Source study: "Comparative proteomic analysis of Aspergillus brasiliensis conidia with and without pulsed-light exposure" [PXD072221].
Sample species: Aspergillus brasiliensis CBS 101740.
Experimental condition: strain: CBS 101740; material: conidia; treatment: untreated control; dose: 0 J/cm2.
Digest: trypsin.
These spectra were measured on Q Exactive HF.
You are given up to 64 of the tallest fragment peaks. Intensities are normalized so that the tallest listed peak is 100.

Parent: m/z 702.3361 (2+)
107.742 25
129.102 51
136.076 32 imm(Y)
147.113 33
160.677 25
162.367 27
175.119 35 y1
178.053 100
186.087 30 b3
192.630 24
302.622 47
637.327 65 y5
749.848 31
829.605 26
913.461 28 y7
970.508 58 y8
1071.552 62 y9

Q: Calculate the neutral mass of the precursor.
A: M = (m/z − 1.00728) × 2 = 1402.658 Da.

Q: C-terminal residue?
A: Arginine (R)

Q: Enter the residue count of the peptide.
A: Residues: 13.

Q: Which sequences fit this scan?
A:
#1 GGAM[+15.9949]TGYIYVEAR	high, 99%

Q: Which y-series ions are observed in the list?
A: y1, y5, y7, y8 and y9.